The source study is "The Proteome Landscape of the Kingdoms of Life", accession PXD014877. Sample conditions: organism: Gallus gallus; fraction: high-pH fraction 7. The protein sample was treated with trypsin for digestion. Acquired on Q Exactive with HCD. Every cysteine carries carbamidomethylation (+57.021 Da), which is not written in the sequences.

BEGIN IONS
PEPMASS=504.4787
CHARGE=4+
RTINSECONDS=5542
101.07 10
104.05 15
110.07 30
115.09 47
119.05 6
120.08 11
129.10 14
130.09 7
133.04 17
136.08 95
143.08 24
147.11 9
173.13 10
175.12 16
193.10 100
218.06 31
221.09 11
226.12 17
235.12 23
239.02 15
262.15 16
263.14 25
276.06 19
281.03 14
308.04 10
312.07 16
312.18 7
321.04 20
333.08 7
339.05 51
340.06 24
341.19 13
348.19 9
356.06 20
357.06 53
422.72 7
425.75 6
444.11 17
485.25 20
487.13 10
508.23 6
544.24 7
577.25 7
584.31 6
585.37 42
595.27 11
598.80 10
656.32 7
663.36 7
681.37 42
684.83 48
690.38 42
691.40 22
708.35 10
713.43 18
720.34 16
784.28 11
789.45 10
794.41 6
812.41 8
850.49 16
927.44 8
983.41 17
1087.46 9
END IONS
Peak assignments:
147.11 → y1 +K
348.19 → y3 +SN
485.25 → y4 +H
584.31 → y5 +V
681.37 → y6 +P
341.19 → y6^2+
812.41 → y7 +M
927.44 → y8 +D
1087.46 → y9 +C
544.24 → y9^2+
221.09 → b2 +GY
129.10 → y1-H2O
130.09 → y1-NH3
663.36 → y6-H2O
193.10 → a2
508.23 → PHLC internal
595.27 → PHLCS internal
708.35 → PHLCSI internal
104.05 → M immonium
110.07 → H immonium
133.04 → C(cam) immonium
136.08 → Y immonium
Top hit: GYPHLCSICDMPVHSNK, 99%
Modifications: only the fixed ones
Chemical formula: C85H131N25O26S3
Theoretical neutral mass: 2013.8859 Da
Explained intensity: 36%
Cleavages seen: 9 of 16
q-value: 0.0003
Neutral mass: 2013.886 Da
Stretches of unproven order: G1-Y2, P3-I8, S15-N16